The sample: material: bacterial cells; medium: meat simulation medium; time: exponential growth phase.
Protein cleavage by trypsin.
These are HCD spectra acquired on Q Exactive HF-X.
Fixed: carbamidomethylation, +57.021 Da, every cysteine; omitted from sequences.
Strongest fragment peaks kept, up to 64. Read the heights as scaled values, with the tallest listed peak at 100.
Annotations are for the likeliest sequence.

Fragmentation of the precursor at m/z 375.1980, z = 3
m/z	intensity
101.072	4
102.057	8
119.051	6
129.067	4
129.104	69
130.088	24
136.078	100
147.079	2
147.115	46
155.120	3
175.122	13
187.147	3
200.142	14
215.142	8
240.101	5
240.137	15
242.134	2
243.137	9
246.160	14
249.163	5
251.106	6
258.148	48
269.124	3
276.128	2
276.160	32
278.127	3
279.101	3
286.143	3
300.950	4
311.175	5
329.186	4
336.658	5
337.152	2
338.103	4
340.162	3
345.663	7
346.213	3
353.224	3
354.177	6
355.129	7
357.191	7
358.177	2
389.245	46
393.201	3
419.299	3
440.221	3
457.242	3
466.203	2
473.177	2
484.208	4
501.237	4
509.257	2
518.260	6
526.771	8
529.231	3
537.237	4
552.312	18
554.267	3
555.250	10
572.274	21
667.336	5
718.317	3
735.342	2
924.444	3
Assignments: 147.12 -> y1, 276.16 -> y2, 389.25 -> y3, 552.31 -> y4, 667.34 -> y5, 924.44 -> y7, 526.77 -> y8^2, 200.14 -> b2, 329.19 -> b3, 457.24 -> b4, 572.27 -> b5, 735.34 -> b6, 129.10 -> y1-H2O, 130.09 -> y1-NH3, 258.15 -> y2-H2O, 518.26 -> y8-NH3^2, 311.18 -> b3-H2O, 440.22 -> b4-NH3, 554.27 -> b5-H2O, 555.25 -> b5-NH3, 278.13 -> b5-NH3^2, 718.32 -> b6-NH3, 215.14 -> LE-CO internal, 243.14 -> LE internal, 251.11 -> DY-CO internal, 279.10 -> DY internal, 501.24 -> KEQD internal, 101.07 -> Q immonium, 102.06 -> E immonium, 136.08 -> Y immonium
Best candidate: AKEQDYLEK
Confidence in the match: near certain
PTMs: none | Monoisotopic mass: 1122.5557 Da | Precursor mass error: +14.6 ppm | Taxon: Brochothrix thermosphacta | Measured neutral mass: 1122.572 Da | Order taken from the database: none